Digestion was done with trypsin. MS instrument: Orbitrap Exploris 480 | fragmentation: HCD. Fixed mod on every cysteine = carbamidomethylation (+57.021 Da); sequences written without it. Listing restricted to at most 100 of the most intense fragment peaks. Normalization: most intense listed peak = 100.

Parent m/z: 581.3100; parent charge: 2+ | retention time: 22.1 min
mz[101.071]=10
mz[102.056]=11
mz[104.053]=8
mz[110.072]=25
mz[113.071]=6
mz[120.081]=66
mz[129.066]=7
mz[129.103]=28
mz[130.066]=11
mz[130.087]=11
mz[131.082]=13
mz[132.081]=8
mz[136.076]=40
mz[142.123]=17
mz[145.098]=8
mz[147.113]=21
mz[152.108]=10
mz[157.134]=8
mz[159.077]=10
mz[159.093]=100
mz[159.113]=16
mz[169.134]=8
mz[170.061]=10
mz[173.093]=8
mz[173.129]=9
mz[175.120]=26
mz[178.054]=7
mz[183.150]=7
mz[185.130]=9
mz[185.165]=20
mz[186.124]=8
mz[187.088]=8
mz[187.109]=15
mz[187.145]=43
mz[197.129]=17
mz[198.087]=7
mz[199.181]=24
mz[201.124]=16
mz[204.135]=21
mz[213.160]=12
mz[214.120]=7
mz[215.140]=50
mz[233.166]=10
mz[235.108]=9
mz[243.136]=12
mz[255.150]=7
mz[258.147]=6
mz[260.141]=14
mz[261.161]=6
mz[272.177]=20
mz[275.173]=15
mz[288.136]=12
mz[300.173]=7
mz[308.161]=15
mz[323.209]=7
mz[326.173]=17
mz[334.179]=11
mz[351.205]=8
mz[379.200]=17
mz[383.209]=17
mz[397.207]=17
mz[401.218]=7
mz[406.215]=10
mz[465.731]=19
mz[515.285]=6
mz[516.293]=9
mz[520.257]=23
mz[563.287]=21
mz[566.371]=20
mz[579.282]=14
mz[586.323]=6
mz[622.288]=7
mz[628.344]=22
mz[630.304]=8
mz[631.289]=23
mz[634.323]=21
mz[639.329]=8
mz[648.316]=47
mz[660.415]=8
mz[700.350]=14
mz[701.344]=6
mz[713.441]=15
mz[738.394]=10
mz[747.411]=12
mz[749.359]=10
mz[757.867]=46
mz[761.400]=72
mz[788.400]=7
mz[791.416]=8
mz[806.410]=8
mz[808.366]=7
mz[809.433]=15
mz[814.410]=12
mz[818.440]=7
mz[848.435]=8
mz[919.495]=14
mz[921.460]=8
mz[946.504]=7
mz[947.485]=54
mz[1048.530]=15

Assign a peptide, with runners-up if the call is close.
{"LTWLQNMAGK": "99%"}

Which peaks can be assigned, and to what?
imm. Q 101.071
imm. M 104.053
y(1)-H2O 129.103
y(1)-NH3 130.087
y(1) 147.113
imm. W 159.093
y(2)-H2O 186.124
y(2)-NH3 187.109
a(2) 187.145
b(2)-H2O 197.129
y(2) 204.135
b(2) 215.140
y(3)-NH3 258.147
y(3) 275.173
b(3)-H2O 383.209
b(3) 401.218
y(4) 406.215
y(8)-NH3++ 465.731
y(5) 520.257
y(6)-NH3 631.289
y(6) 648.316
b(6)-H2O 738.394
y(7) 761.400
y(8) 947.485
y(9) 1048.530

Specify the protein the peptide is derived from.
Dedicator of cytokinesis protein 6 (Dock6, Q8VDR9), residues 1630 to 1639 (shared; other genes: 2).